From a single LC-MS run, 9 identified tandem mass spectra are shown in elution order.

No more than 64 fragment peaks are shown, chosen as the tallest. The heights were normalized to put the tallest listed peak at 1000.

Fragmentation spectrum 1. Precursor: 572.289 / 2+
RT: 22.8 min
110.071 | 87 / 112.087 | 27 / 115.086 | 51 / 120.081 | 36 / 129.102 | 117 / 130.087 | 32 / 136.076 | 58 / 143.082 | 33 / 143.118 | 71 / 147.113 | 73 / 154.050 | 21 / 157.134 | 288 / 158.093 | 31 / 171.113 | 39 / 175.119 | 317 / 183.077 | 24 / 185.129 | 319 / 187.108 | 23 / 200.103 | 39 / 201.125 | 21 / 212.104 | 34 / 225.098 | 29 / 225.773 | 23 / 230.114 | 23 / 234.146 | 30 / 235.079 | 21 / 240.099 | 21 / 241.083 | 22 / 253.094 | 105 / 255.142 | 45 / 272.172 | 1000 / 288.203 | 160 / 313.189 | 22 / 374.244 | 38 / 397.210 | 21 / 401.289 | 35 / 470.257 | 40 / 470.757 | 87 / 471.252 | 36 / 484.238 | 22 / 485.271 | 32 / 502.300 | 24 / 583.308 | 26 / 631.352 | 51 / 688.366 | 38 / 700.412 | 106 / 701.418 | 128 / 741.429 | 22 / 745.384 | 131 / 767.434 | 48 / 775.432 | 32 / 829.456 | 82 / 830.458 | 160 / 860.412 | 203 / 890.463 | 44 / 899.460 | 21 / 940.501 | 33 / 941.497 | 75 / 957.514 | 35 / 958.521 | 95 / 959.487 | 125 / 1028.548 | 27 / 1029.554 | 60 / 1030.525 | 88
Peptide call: AASM(ox)ALVSYSK (high, 90%)
Stretches of unproven order: A5-L6
What each peak is: 147.11: y1 +K | 234.15: y2 +S | 397.21: y3 +Y | 484.24: y4 +S | 583.31: y5 +V | 767.43: y7 +AL | 143.08: b2 +AA | 230.11: b3 +S | 129.10: y1-H2O | 130.09: y1-NH3 | 212.10: b3-H2O | 115.09: a2 | 136.08: Y immonium

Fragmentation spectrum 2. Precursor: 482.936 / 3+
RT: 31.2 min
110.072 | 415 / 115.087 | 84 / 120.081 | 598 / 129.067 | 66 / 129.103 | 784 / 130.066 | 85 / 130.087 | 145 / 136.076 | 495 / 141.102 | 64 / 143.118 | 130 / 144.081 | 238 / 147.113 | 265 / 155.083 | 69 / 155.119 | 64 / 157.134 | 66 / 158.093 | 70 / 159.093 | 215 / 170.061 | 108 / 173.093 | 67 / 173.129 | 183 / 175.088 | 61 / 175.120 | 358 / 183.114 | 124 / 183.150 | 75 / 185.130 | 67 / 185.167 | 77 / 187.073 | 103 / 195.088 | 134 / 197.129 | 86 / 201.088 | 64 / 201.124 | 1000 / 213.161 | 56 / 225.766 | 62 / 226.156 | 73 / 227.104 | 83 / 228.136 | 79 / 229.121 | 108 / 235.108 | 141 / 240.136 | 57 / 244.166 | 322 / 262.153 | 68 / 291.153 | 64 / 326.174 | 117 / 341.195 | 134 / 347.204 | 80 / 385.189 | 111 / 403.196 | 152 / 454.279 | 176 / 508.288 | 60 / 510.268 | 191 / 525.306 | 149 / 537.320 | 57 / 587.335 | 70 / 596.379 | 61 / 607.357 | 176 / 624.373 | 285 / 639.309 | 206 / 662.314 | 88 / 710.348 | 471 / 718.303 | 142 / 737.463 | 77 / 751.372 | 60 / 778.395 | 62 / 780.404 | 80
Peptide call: KVAPEVIAEYTAR (very high, 99%)
Stretches of unproven order: K1-E5, T11-A12
What each peak is: 175.12: y1 +R | 347.20: y3 +TA | 510.27: y4 +Y | 639.31: y5 +E | 710.35: y6 +A | 525.31: b5 | 624.37: b6 +V | 737.46: b7 +I | 158.09: y1-NH3 | 141.10: b3-H2O(2+) | 596.38: a6 | 326.17: int. PEV | 136.08: Y immonium

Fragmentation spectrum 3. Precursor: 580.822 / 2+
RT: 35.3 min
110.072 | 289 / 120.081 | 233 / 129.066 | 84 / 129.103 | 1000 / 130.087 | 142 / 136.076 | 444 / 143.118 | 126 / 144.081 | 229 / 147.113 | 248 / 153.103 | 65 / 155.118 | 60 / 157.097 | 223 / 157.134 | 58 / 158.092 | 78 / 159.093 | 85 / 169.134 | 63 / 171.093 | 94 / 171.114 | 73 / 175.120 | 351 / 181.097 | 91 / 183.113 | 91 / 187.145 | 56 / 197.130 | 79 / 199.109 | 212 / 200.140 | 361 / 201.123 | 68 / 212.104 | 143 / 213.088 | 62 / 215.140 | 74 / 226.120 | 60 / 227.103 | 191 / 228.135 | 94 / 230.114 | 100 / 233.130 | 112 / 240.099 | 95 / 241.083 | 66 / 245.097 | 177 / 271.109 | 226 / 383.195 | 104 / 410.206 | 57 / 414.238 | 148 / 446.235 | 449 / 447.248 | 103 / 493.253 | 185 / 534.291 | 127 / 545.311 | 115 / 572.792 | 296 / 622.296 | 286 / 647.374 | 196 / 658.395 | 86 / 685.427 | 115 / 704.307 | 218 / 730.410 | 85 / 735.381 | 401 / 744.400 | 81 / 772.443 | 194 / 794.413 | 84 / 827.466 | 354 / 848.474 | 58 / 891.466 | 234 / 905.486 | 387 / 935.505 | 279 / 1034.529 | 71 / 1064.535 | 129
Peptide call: GVIPM(ox)LSAGTAK (very high, 99%)
Stretches of unproven order: G1-V2, S7-A11
What each peak is: 147.11: y1 +K | 534.29: y6 | 647.37: y7 +L | 794.41: y8 +M(ox) | 891.47: y9 +P | 446.24: y9(2+) | 157.10: b2 +GV | 130.09: y1-NH3 | 200.14: y2-H2O | 201.12: y2-NH3 | 730.41: y8-CH4SO | 827.47: y9-CH4SO | 414.24: y9-CH4SO(2+) | 129.10: a2 | 212.10: int. AGT-H2O | 230.11: int. AGT
Likely co-fragmented peptide: QEGLLENGFR (2+, m/z 581.80): 175.12: y1 | 493.25: y4 | 622.30: y5 | 735.38: y6 | 905.49: y8 | 1034.53: y9

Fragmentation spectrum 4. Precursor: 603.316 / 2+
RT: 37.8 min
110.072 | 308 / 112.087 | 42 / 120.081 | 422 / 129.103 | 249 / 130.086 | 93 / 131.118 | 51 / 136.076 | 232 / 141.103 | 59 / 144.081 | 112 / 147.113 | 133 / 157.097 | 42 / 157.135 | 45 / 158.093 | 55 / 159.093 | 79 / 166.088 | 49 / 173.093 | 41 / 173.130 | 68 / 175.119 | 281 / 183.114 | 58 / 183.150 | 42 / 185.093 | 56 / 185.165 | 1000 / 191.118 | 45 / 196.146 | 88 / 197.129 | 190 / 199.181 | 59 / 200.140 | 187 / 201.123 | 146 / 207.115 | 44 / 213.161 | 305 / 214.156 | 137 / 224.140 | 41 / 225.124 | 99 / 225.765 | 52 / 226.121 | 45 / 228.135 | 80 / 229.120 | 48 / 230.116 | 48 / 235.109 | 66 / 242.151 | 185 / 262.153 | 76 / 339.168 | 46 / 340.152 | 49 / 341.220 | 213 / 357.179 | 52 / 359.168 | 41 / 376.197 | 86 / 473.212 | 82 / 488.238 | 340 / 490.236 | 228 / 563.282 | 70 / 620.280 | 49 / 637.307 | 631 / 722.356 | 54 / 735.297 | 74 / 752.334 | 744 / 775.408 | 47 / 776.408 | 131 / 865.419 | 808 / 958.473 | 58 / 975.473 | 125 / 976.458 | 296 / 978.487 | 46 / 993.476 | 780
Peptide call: VIQLDFNNSR (very high, 99%)
Stretches of unproven order: V1-I2
What each peak is: 175.12: y1 +R | 262.15: y2 +S | 376.20: y3 +N | 490.24: y4 +N | 637.31: y5 +F | 752.33: y6 +D | 865.42: y7 +L | 993.48: y8 +Q | 213.16: b2 +VI | 341.22: b3 +Q | 158.09: y1-NH3 | 359.17: y3-NH3 | 473.21: y4-NH3 | 620.28: y5-NH3 | 975.47: y8-H2O | 976.46: y8-NH3 | 488.24: y8-H2O(2+) | 185.17: a2 | 201.12: int. LD-CO | 214.16: int. IQ-CO | 229.12: int. LD | 242.15: int. IQ | 357.18: int. QLD | 112.09: R-NH3 immonium | 120.08: F immonium

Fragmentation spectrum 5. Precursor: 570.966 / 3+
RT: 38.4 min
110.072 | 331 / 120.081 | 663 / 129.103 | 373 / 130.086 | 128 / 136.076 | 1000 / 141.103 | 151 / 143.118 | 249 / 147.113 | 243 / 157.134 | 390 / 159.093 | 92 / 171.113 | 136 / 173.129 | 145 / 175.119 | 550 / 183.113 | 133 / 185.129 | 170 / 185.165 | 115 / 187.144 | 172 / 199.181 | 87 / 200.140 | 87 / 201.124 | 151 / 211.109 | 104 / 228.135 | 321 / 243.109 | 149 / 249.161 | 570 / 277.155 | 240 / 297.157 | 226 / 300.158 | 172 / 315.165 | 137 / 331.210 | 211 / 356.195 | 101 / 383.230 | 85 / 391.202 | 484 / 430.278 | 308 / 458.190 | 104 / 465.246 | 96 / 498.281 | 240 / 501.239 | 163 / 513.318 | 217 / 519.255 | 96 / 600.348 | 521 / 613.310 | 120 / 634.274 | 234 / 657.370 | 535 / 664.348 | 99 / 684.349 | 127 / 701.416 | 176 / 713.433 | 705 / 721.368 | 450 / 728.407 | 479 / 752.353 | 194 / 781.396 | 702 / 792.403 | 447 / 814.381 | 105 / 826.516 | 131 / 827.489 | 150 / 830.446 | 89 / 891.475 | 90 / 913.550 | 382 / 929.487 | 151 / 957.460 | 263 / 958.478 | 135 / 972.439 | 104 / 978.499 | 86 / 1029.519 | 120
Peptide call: YILNQTSVAGSM(ox)VGVR (very high, 99%)
Stretches of unproven order: Y1-I2, L3-T6, S11-M12, G14-V15
What each peak is: 175.12: y1 +R | 331.21: y3 +GV | 430.28: y4 +V | 664.35: y6 +SM(ox) | 721.37: y7 +G | 792.40: y8 +A | 891.48: y9 +V | 978.50: y10 +S | 277.16: b2 +YI | 513.32: y5-CH4SO | 600.35: y6-CH4SO | 657.37: y7-CH4SO | 728.41: y8-CH4SO | 249.16: a2 | 228.14: int. VAG | 315.17: int. SVAG | 356.20: int. LNQ | 136.08: Y immonium
Likely co-fragmented peptide: QNFDDVLVPADHVSR (3+, m/z 571.28): 243.11: b2 | 498.28: y4 | 613.31: y5 | 684.35: y6 | 781.40: y7

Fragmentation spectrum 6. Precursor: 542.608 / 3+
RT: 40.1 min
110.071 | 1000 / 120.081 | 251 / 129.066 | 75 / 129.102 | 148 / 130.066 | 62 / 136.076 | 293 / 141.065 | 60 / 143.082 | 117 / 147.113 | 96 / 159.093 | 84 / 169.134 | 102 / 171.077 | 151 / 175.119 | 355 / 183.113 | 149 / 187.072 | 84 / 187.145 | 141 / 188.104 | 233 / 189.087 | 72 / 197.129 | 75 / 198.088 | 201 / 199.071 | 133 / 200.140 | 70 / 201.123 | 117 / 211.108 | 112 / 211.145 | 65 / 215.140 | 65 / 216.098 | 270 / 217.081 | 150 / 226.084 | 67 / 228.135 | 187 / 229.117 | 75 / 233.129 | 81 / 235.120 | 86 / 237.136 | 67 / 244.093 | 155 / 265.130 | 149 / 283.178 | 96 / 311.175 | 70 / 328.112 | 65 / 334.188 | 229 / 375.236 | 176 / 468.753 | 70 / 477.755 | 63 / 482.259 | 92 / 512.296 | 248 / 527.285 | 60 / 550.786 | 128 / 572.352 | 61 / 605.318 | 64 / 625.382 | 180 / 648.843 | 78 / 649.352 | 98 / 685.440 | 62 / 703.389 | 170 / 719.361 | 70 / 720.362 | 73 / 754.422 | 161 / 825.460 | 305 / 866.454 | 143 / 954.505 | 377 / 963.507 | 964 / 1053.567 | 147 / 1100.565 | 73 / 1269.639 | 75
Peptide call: INESEVEAEIHSLR (very high, 99%)
Stretches of unproven order: I1-N2, S4-E5, S12-L13
What each peak is: 175.12: y1 +R | 375.24: y3 +SL | 512.30: y4 +H | 625.38: y5 +I | 754.42: y6 +E | 825.46: y7 +A | 954.51: y8 +E | 477.76: y8(2+) | 1053.57: y9 +V | 527.29: y9(2+) | 1269.64: y11 +SE | 228.14: b2 +IN | 468.75: y8-H2O(2+) | 211.11: b2-NH3 | 200.14: a2 | 110.07: H immonium

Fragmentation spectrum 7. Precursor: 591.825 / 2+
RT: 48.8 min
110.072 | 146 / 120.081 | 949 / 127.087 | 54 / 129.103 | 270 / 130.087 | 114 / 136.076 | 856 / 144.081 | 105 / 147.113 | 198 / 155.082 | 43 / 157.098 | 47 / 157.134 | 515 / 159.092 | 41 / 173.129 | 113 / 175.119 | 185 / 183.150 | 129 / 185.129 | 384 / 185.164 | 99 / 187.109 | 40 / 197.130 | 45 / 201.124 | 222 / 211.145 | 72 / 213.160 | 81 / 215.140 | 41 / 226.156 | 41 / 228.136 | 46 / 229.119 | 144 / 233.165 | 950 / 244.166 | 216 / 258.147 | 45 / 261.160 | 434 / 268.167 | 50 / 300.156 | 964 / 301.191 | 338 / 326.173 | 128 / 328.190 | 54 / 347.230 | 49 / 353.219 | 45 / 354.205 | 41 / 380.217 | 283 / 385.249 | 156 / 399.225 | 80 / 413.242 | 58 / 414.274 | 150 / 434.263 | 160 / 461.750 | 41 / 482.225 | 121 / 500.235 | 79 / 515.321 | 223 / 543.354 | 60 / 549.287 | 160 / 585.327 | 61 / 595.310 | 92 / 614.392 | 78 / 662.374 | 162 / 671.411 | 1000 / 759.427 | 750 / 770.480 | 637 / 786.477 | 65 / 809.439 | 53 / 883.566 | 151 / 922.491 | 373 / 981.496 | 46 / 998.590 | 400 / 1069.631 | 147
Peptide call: FLYPLDSSIK (very high, 99%)
Stretches of unproven order: F1-L2, S8-I9
What each peak is: 147.11: y1 +K | 347.23: y3 +SI | 434.26: y4 +S | 549.29: y5 +D | 662.37: y6 +L | 759.43: y7 +P | 380.22: y7(2+) | 922.49: y8 +Y | 461.75: y8(2+) | 261.16: b2 +FL | 129.10: y1-H2O | 130.09: y1-NH3 | 233.17: a2 | 326.17: int. PLD | 500.24: int. PLDSS | 120.08: F immonium | 136.08: Y immonium

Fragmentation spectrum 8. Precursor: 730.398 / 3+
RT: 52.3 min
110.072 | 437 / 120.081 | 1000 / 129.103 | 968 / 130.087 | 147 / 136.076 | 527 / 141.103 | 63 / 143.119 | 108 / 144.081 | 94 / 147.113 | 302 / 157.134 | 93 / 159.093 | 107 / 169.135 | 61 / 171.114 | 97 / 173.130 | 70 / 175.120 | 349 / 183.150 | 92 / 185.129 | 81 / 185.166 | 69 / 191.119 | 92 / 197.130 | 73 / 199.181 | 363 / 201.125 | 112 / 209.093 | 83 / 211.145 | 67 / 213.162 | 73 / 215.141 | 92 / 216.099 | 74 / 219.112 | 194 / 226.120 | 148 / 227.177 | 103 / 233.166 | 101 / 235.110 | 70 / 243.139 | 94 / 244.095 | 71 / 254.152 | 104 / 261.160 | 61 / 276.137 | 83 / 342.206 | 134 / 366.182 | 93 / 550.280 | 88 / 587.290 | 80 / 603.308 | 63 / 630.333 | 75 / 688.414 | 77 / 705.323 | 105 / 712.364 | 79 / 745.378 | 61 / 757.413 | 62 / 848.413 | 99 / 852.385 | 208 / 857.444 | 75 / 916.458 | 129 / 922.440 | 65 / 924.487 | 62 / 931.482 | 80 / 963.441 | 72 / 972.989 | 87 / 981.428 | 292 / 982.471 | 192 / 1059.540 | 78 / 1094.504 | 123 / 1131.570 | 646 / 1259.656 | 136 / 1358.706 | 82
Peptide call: LLDFAGTLVKPSVTTNEIDR (high, 90%)
Stretches of unproven order: F4-L8, P11-V13, T14-D19
What each peak is: 175.12: y1 +R | 848.41: y7 | 1131.57: y10 +PSV | 1259.66: y11 +K | 630.33: y11(2+) | 1358.71: y12 +V | 924.49: y17(2+) | 227.18: b2 +LL | 342.21: b3 +D | 972.99: y18-H2O(2+) | 199.18: a2 | 276.14: int. FAG | 120.08: F immonium

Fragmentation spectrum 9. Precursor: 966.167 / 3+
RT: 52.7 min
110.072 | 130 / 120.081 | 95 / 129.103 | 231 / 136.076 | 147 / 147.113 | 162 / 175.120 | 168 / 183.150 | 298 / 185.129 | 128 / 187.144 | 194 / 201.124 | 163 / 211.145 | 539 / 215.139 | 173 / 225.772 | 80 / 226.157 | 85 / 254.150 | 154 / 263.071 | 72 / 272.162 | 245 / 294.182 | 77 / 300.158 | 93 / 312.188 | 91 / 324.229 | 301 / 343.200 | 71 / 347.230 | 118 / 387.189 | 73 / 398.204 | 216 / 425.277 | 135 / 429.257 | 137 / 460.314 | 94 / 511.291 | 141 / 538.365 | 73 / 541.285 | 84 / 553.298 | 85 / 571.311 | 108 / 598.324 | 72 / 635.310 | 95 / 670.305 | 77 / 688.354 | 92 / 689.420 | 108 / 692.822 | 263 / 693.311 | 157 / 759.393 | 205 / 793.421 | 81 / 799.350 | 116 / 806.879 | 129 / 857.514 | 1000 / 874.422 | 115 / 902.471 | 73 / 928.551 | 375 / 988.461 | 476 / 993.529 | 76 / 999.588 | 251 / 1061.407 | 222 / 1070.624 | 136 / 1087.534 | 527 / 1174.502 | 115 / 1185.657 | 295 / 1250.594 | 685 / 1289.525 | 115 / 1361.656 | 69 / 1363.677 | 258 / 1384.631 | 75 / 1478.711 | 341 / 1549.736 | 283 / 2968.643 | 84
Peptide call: LTPLLPKEDEAEM(ox)DIDAAAPATQISIK (very high, 99%)
Stretches of unproven order: L1-T2, P6-I15, P20-A21, T22-Q23, S25-I26
What each peak is: 147.11: y1 +K | 347.23: y3 +SI | 460.31: y4 +I | 689.42: y6 +TQ | 857.51: y8 +PA | 429.26: y8(2+) | 928.55: y9 +A | 999.59: y10 +A | 1070.62: y11 +A | 1185.66: y12 +D | 215.14: b2 +LT | 312.19: b3 +P | 425.28: b4 +L | 538.37: b5 +L | 129.10: y1-H2O | 294.18: b3-H2O | 187.14: a2 | 300.16: int. IDA | 324.23: int. PLL | 343.20: int. TQI | 398.20: int. PATQ | 511.29: int. PATQI | 598.32: int. PATQIS | 670.31: int. PKEDEA

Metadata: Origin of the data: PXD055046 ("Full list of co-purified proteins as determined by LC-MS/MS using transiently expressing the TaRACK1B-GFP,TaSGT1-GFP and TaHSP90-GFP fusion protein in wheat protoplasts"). The sample was taken from Triticum aestivum. Experimental condition: material: protoplasts; genotype: transient expression of TaSGT1-GFP; treatment: bait TaSGT1-GFP; time: 16 h after transfection; extract: immunoprecipitation eluate. The peptides result from digestion with trypsin. Fragmentation by HCD.